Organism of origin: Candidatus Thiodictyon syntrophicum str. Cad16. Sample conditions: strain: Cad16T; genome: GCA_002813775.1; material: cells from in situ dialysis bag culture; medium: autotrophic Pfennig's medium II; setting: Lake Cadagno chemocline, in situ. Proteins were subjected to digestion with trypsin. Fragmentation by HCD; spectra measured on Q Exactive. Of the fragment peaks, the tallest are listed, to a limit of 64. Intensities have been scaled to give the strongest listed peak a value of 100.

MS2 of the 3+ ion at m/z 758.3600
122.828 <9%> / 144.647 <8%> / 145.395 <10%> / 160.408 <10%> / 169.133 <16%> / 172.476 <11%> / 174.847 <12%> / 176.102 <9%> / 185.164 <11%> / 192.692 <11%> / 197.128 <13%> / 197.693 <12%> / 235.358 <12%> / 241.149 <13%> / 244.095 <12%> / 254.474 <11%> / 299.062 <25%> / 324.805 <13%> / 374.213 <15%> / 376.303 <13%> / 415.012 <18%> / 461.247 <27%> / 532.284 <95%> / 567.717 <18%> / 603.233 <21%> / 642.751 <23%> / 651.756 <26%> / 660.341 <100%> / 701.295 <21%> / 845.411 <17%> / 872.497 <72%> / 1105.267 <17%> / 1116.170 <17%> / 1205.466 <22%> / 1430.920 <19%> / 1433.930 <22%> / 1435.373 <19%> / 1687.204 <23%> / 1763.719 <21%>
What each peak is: 374.213 y4 | 461.247 y5 | 532.284 y6 | 660.341 y7 | 872.497 y9 | 1205.466 b11 | 603.233 b11^2+ | 651.756 b12^2+ | 701.295 b13^2+ | 642.751 b12-H2O^2+ | 169.133 internal PV-CO | 197.128 internal PV
Likeliest peptide: AM[Oxidation]M[Oxidation]QAAHETDSPVIVQASAGAR, probability 0.90
Molecular formula: C92H153N29O34S2 | Theoretical neutral mass: 2272.0576 Da | Explained intensity: 53% | Bonds covered: 7 of 21 | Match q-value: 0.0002 | From protein: Fructose-1,6-bisphosphate aldolase (THSYN_04835, A0A2K8U429) | Organism: Candidatus Thiodictyon | Measured neutral mass: 2272.058 Da